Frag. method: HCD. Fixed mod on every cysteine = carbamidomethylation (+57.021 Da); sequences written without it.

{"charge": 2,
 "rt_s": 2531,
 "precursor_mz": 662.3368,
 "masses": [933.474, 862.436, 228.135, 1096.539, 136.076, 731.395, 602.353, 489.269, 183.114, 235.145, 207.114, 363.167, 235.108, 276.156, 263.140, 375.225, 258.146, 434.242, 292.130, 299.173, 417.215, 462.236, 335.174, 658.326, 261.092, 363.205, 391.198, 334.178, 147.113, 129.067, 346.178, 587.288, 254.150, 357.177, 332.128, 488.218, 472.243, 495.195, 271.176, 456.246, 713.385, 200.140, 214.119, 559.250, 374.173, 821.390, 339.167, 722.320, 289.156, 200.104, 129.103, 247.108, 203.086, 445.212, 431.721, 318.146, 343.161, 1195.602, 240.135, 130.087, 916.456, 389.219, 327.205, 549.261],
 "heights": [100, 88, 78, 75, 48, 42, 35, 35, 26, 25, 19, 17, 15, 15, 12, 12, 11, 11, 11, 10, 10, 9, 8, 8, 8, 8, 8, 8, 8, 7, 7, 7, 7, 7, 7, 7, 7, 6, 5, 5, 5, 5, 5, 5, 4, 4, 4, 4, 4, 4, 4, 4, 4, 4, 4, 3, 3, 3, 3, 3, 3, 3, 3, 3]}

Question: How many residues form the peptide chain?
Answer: Length: 12 residues.

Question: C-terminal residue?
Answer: It is lysine (K).

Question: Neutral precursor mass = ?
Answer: Computed: 1322.659 Da. Method: (m/z − 1.00728) × 2.

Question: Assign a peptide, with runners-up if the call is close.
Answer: GAVYAMEINVEK, probability 0.99

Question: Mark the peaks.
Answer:
129.067,b2
129.103,y1-H2O
130.087,y1-NH3
136.076,imm. Y
147.113,y1
200.140,a3
203.086,internal-AM
207.114,internal-YA-CO
214.119,internal-NV
228.135,b3
235.108,internal-YA
235.145,internal-VY-CO
258.146,y2-H2O
261.092,internal-ME
263.140,internal-VY
276.156,y2
327.205,internal-INV
332.128,internal-AME
334.178,internal-AVY
339.167,internal-EIN-H2O
343.161,internal-NVE
357.177,internal-EIN
363.205,a4
374.173,internal-MEI
375.225,y3
391.198,b4
431.721,y7^2
434.242,a5
445.212,internal-AMEI
456.246,internal-EINV
462.236,b5
472.243,y4-NH3
488.218,internal-MEIN
489.269,y4
495.195,internal-YAME
602.353,y5
713.385,y6-H2O
722.320,b7
731.395,y6
862.436,y7
916.456,y8-NH3
933.474,y8
1096.539,y9
1195.602,y10

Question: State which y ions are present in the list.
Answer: y1, y2, y3, y4, y5, y6, y7, y8, y9 and y10.